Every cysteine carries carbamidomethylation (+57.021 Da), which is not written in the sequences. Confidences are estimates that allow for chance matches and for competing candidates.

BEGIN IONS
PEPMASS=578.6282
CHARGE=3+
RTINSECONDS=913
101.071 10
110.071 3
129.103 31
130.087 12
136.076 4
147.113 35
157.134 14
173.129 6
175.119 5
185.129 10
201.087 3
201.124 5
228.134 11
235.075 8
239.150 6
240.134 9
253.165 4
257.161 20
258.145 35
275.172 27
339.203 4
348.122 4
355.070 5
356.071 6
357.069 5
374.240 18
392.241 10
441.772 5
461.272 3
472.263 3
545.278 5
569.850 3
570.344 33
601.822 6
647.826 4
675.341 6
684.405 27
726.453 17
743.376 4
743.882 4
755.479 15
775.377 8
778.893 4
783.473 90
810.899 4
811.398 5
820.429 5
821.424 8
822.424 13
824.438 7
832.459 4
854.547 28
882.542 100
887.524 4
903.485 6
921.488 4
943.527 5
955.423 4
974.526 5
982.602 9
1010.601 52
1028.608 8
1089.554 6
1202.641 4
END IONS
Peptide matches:
#1 LAAEM(ox)LDAAENKGSAVK, very high, 99%
Formula: C72H124N20O27S | Matched intensity: 21% | Backbone bonds with an ion: 10 of 16 | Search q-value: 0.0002 | Neutral mass: 1732.863 Da
Peak annotations:
y1-H2O: 129.103
y1-NH3: 130.087
y1: 147.113
a2: 157.134
b2: 185.129
y5: 461.272
y11²⁺: 545.278
y12²⁺: 601.822
y13²⁺: 675.341
y15-CH4SO²⁺: 743.376
y15-CH4SO²⁺ iso1: 743.882
y15²⁺: 775.377
y16²⁺: 810.899
y16²⁺ iso1: 811.398
y8: 832.459
y9: 903.485
y10: 974.526
y11: 1089.554
y12: 1202.641

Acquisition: Material from Vibrio cholerae O1 biovar El Tor str. N16961 was analysed. The sample: strain: N16961; material: membrane fraction; fraction: gel band 10. For digestion, trypsin was used. The measurements were made on Orbitrap Fusion Lumos.